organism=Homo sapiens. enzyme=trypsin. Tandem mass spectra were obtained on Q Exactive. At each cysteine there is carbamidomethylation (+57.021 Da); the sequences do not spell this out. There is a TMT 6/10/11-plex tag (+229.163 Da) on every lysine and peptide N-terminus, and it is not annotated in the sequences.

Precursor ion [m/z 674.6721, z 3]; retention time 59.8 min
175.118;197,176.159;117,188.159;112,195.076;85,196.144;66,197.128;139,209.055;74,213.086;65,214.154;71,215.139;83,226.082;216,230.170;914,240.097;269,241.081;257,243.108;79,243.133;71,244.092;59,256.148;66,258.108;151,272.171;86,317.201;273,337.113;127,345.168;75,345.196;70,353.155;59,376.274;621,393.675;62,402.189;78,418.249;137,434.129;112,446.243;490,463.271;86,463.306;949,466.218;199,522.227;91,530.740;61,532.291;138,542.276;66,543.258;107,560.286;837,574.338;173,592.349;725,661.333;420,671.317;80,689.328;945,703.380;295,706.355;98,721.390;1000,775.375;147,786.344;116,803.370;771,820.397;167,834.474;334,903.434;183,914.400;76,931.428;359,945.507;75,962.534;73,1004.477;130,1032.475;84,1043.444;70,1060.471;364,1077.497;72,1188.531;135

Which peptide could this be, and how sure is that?
SENENQEQIEESK (near certain, 99%)

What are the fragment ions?
376.274: y1; 463.306: y2; 592.349: y3; 721.390: y4; 834.474: y5; 962.534: y6; 317.201: b1; 446.243: b2; 560.286: b3; 689.328: b4; 803.370: b5; 931.428: b6; 1060.471: b7; 1188.531: b8; 574.338: y3-H2O; 703.380: y4-H2O; 945.507: y6-NH3; 542.276: b3-H2O; 543.258: b3-NH3; 671.317: b4-H2O; 786.344: b5-NH3; 914.400: b6-NH3; 1043.444: b7-NH3; 418.249: a2; 532.291: a3; 661.333: a4; 775.375: a5; 903.434: a6; 1032.475: a7; 215.139: internal IE-CO; 226.082: internal EN-H2O; 240.097: internal QE-H2O; 243.108: internal NQ; 243.133: internal IE; 244.092: internal EN; 258.108: internal QE; 230.170: cleaved tag

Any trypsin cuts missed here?
None.

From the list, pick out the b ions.
b1, b2, b3, b4, b5, b6, b7 and b8.